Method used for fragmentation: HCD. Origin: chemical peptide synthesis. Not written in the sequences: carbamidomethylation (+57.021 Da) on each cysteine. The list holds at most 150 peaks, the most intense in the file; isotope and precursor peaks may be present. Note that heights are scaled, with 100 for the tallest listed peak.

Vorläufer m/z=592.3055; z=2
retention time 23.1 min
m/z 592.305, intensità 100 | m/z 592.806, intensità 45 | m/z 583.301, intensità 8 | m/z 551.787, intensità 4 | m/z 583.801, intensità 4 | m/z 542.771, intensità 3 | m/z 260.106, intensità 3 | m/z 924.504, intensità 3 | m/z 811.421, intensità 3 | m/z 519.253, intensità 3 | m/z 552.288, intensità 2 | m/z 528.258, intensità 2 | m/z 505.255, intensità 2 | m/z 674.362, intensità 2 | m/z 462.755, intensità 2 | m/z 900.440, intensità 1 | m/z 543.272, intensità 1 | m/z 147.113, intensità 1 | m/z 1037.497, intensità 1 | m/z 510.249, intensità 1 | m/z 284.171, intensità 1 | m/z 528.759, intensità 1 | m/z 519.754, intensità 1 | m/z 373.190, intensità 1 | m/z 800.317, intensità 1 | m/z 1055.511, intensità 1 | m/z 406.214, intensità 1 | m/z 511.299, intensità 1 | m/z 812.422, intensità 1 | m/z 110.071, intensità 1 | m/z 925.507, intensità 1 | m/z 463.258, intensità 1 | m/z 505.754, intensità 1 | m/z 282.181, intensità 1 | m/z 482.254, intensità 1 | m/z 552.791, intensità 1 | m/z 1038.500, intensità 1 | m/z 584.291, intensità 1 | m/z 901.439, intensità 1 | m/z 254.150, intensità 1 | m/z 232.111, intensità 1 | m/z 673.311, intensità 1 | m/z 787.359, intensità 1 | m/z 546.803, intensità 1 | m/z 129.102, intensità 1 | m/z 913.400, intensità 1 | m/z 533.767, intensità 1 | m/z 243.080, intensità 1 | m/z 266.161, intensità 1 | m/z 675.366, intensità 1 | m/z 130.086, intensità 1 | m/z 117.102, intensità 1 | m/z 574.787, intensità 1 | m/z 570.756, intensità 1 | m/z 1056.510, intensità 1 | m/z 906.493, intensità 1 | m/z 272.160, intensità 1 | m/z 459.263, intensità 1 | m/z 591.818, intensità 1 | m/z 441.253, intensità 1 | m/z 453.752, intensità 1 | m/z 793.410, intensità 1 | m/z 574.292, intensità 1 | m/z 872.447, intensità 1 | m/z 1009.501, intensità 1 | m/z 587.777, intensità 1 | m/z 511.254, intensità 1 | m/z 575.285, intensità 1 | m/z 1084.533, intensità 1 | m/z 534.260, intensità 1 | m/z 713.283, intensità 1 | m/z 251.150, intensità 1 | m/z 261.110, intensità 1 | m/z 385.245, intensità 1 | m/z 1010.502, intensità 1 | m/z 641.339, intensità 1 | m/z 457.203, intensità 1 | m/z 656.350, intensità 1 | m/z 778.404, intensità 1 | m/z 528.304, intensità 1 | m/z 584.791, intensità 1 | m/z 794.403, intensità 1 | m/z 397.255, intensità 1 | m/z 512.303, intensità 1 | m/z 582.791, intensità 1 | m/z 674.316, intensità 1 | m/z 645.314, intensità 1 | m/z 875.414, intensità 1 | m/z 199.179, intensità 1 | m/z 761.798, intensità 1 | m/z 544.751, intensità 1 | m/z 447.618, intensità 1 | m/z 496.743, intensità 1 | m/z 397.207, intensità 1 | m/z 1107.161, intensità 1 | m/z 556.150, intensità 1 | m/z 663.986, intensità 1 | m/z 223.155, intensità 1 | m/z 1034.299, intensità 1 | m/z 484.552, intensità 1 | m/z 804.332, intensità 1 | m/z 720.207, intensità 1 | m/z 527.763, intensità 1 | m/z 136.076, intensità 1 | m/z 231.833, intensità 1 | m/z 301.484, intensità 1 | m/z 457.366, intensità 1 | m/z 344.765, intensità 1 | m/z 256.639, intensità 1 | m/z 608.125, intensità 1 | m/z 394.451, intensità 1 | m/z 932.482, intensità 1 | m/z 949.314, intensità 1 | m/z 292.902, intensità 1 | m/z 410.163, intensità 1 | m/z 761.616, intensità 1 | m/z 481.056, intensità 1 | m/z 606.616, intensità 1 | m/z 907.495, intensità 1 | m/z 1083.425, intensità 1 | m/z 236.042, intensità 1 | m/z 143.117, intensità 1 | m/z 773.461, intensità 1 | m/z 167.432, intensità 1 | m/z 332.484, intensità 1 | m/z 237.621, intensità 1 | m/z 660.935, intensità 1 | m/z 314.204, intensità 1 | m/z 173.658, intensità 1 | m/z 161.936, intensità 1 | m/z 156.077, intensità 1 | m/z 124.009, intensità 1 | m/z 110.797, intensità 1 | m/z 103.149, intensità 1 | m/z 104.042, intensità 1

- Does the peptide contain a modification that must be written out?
  No reportable modification.

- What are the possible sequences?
  VCLHYNLHK (secure, 99%)

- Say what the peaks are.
  110.07 (imm H), 129.10 (y1-H2O), 130.09 (y1-NH3), 136.08 (imm Y), 147.11 (y1), 223.16 (internal LH-CO), 232.11 (a2), 251.15 (internal LH), 260.11 (b2), 261.11 (b2 M+1), 266.16 (y2-H2O), 284.17 (y2), 373.19 (b3), 397.26 (y3), 406.21 (y6^2), 462.76 (y7^2), 463.26 (y7^2 M+1), 482.25 (a4), 510.25 (b4), 511.25 (b4 M+1), 511.30 (y4), 512.30 (y4 M+1), 519.25 (b8^2), 519.75 (b8^2 M+1), 528.26 (internal LHYN), 534.26 (y8-NH3^2), 542.77 (y8^2), 543.27 (y8^2 M+1), 583.30 (precursor-H2O^2), 583.80 (precursor-H2O^2 M+1), 592.31 (precursor^2), 592.81 (precursor^2 M+1), 645.31 (a5), 673.31 (b5), 674.32 (b5 M+1), 674.36 (y5), 675.37 (y5 M+1), 787.36 (b6), 811.42 (y6), 812.42 (y6 M+1), 872.45 (a7), 900.44 (b7), 901.44 (b7 M+1), 924.50 (y7), 925.51 (y7 M+1), 1009.50 (a8), 1010.50 (a8 M+1), 1037.50 (b8), 1038.50 (b8 M+1), 1084.53 (y8)